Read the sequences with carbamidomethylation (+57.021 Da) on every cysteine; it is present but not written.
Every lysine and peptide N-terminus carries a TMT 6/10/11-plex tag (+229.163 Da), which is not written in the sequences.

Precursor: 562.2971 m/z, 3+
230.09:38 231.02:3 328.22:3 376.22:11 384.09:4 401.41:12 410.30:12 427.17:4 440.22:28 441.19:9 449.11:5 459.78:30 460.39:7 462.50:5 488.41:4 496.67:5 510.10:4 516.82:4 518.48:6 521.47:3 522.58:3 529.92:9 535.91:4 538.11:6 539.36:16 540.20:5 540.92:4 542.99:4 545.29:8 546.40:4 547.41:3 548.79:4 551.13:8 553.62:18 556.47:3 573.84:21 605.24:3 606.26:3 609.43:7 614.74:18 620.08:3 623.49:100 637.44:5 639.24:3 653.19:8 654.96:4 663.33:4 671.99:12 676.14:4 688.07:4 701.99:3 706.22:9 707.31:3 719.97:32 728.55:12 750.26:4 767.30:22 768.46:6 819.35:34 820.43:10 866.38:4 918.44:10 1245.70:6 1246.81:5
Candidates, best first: {"MEDTLVNNVPLPN": "99%"}
Modified residues: only the fixed ones | Monoisotopic mass: 1683.8705 Da | Error: -0.6 ppm | Matched intensity: 64% | From protein: Protein PRRC2C (PRRC2C, Q9Y520) | Organism: Homo sapiens | Peptide ends: one end was not made by the enzyme
Matched peaks:
230.09: y2+
410.30: b5++
440.22: y4+
441.19: y4+ isotope
459.78: b6++
516.82: b7++
539.36: y5+
540.20: y5+ isotope
573.84: b8++
605.24: b3+
614.74: b9-H2O++ or b9-NH3++
623.49: b9++
671.99: b10++
706.22: b4+
707.31: b4+ isotope
728.55: b11++
767.30: y7+
768.46: y7+ isotope
819.35: b5+
820.43: b5+ isotope
866.38: y8+
918.44: b6+
1245.70: b9+
1246.81: b9+ isotope

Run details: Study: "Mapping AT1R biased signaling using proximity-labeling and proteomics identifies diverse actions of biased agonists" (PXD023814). Sample origin: Homo sapiens. Sample details: material: cells (streptavidin-enriched proximity-labeled proteins); genotype: doxycycline-inducible AT1R-APEX overexpression; extract: biotin-streptavidin enrichment; method: TMT multiplexed labeling, Orbitrap. Proteins were digested with trypsin. Ions fragmented via CID. The fragment scans are low resolution (about ±0.5 m/z).